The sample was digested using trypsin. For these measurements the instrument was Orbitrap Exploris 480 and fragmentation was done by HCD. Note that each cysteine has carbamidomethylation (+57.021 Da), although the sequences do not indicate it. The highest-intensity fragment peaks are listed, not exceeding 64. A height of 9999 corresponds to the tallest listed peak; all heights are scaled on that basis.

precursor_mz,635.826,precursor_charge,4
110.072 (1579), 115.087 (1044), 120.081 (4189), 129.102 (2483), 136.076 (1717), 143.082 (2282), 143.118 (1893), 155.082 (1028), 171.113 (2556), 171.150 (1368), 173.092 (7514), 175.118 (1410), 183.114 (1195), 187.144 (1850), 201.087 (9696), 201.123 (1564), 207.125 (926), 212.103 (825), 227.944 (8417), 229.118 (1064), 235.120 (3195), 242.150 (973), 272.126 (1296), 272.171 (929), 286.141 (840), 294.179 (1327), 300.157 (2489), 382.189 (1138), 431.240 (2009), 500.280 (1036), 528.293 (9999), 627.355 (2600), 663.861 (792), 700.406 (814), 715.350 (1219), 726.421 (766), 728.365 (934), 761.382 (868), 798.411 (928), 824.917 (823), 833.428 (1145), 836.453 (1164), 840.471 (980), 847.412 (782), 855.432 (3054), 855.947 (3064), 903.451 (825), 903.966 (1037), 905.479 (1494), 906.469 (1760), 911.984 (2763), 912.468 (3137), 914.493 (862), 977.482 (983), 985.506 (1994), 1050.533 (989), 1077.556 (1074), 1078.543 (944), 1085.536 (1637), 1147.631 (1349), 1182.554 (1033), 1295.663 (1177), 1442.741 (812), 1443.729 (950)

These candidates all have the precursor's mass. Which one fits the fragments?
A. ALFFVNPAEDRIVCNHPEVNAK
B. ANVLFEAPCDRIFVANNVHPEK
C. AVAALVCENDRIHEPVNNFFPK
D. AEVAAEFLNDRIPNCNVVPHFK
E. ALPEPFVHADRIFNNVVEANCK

Best fit: D

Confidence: 99%
Fragment matches:
ion	m/z
y4	528.29
b2	201.09
a2	173.09
imm(F)	120.08
internal PH	235.12
y14 2+	855.43
y15 2+	911.98
y5	627.36
internal VA	171.11
b3	300.16
y1-H2O	129.10
internal AA	143.08
y3	431.24
y16 2+	985.51
internal VA-CO	143.12
y18 2+	1085.54
imm(H)	110.07
internal EV-CO	201.12
y2	294.18
internal AAE	272.13
internal PHF	382.19
internal EV	229.12
internal AA-CO	115.09
y7	840.47
internal VAA	242.15
y13 2+	798.41
internal PH-CO	207.13
internal PN	212.10
y15-NH3 2+	903.45
y6	726.42